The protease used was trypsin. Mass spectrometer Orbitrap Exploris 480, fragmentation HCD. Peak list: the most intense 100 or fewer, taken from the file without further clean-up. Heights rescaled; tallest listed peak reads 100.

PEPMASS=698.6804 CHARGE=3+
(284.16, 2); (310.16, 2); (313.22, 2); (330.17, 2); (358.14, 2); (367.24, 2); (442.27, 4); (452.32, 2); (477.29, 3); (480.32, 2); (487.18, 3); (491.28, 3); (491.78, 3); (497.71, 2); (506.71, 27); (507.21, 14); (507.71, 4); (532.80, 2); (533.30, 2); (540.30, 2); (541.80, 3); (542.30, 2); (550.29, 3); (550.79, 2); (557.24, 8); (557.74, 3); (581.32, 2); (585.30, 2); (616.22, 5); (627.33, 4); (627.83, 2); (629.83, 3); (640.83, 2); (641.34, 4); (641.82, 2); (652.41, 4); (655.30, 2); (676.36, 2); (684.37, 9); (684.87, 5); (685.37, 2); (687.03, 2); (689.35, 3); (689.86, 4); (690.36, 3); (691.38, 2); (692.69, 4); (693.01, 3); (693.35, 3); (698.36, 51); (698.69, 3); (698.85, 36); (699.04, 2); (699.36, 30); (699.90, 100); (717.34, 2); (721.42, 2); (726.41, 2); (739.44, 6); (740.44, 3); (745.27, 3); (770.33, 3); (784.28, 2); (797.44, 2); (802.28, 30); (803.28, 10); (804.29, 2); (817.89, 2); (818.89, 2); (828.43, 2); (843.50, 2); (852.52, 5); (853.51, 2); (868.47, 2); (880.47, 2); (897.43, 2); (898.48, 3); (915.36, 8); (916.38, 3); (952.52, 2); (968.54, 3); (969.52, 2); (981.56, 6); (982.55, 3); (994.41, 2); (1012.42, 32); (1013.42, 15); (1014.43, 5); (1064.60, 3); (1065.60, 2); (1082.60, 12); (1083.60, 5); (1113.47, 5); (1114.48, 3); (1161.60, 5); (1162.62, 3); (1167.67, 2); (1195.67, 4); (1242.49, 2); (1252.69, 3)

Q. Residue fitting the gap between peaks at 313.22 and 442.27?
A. The residue matching the gap of 129.05 is glutamate (E), residue mass 129.04.

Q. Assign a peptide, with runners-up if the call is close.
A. IAKEPISLETPIGEEEDSH
Chance of being right: 0.99

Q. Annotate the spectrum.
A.
  313.22 b_3
  330.17 int SLE
  358.14 y_3
  442.27 b_4
  487.18 y_4
  491.28 b_9++
  491.78 b_9++ M+1
  497.71 y_9-H2O++
  506.71 y_9++
  507.21 y_9++ M+1
  507.71 y_9++ M+2
  532.80 b_10-H2O++
  533.30 b_10-NH3++
  540.30 int PISLE
  541.80 b_10++
  542.30 b_10++ M+1
  557.24 y_10++
  557.74 y_10++ M+1
  581.32 b_11-H2O++
  616.22 y_5
  652.41 b_6
  692.69 parent-H2O+++
  693.01 parent-NH3+++
  721.42 b_7-H2O
  739.44 b_7
  740.44 b_7 M+1
  745.27 y_6
  784.28 y_7-H2O
  802.28 y_7
  803.28 y_7 M+1
  804.29 y_7 M+2
  817.89 y_15-H2O++
  852.52 b_8
  915.36 y_8
  981.56 b_9
  994.41 y_9-H2O
  1012.42 y_9
  1013.42 y_9 M+1
  1014.43 y_9 M+2
  1064.60 b_10-H2O
  1065.60 b_10-H2O M+1
  1082.60 b_10
  1083.60 b_10 M+1
  1113.47 y_10
  1114.48 y_10 M+1
  1162.62 b_11-NH3
  1242.49 y_11

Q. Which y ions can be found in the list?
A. y3, y4, y5, y6, y7, y8, y9, y10 and y11.

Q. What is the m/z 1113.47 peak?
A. The signal at m/z 1113.47 corresponds to y_10, namely the last 10 residues (TPIGEEEDSH), charge 1+.